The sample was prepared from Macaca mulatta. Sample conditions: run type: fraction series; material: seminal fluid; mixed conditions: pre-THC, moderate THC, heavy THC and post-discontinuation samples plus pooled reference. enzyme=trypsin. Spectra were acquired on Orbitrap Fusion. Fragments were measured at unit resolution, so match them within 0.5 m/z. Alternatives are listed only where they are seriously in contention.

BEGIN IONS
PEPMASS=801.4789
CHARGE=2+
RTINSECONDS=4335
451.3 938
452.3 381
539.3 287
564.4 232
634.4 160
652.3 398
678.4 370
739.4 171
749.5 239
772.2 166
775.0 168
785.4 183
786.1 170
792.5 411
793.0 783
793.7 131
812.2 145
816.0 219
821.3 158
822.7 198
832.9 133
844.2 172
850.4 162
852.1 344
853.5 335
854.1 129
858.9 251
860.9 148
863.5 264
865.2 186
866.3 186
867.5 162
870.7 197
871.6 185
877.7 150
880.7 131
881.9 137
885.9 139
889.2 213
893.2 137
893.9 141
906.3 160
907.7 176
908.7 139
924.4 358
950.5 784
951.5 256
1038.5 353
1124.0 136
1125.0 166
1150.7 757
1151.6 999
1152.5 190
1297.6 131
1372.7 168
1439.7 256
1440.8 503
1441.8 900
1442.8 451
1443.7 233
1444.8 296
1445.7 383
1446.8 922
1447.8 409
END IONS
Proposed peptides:
1) (tmtpro)-FSISNANIK(tmtpro) (very strong)
PTMs: a TMTpro tag on the N-terminus and a TMTpro tag on K9; Molecular formula: C60[13C]14H122N14[15N]4O20; Theoretical neutral mass: 1600.9434 Da; Bond coverage: 8 of 8
Explained peaks: 451.3 y1; 564.4 y2; 678.4 y3; 749.5 y4; 863.5 y5; 950.5 y6; 1150.7 y8; 539.3 b2; 652.3 b3; 739.4 b4; 853.5 b5; 924.4 b6; 1038.5 b7; 1151.6 b8; 634.4 b3-H2O; 792.5 parent-H2O++; 951.5 y6 isotope; 1152.5 b8 isotope